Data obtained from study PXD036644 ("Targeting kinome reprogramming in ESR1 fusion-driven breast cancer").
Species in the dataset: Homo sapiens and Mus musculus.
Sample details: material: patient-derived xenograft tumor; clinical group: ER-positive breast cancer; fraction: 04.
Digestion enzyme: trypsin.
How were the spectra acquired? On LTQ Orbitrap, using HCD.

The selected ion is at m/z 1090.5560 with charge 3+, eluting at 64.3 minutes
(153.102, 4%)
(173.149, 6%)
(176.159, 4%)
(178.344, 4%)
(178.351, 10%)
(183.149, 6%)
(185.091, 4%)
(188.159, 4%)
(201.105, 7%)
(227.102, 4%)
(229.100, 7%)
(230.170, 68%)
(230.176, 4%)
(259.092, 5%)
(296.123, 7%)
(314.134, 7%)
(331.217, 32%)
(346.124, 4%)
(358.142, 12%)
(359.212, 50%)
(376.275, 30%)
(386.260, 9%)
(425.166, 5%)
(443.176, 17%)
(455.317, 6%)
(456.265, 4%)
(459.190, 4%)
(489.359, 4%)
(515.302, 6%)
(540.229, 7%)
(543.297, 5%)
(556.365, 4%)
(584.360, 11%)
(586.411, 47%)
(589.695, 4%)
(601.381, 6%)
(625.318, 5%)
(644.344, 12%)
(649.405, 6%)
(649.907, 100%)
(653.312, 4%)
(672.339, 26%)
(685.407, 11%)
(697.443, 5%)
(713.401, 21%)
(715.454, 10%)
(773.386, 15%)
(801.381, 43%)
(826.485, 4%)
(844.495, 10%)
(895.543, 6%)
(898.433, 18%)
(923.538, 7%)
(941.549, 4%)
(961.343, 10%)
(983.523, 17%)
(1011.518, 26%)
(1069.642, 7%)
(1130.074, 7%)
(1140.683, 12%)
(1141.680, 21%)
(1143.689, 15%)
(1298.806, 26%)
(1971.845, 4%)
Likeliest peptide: (+229.16)-EPSEEPLPMETEEEDPK(+229.16)EEPIK(+229.16) [99%]
Chemical formula: C134[13C]12H232N27[15N]3O51S | Precursor error: -1.7 ppm | Bond coverage: 14 of 21 | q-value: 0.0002 | Source protein: Transcription elongation regulator 1 (TCERG1, O14776) | Protein's organism: Homo sapiens | Observed mass: 3268.646 Da
Assigned peaks:
* 185.09 = int(PS)
* 201.11 = int(PM-CO)
* 227.10 = int(EP)
* 229.10 = int(PM)
* 230.17 = cleaved tag
* 259.09 = int(EE)
* 296.12 = int(PSE-H2O)
* 314.13 = int(PSE)
* 331.22 = a1
* 346.12 = int(SEE)
* 358.14 = int(PME)
* 359.21 = b1
* 376.28 = y1
* 443.18 = int(PSEE)
* 455.32 = int(PK(+229.16))
* 456.27 = b2
* 459.19 = int(PMET)
* 489.36 = y2
* 515.30 = a3
* 540.23 = int(PSEEP)
* 543.30 = b3
* 584.36 = int(PK(+229.16)E)
* 586.41 = y3
* 601.38 = y6^2
* 644.34 = a4
* 649.91 = y7^2
* 653.31 = int(PSEEPL)
* 672.34 = b4
* 697.44 = y4-H2O
* 713.40 = int(PK(+229.16)EE)
* 715.45 = y4
* 773.39 = a5
* 801.38 = b5
* 826.49 = y5-H2O
* 844.50 = y5
* 898.43 = b6
* 923.54 = int(PK(+229.16)EEPI)
* 983.52 = a7
* 1011.52 = b7
* 1130.07 = y15^2
* 1298.81 = y7
* 1971.85 = b15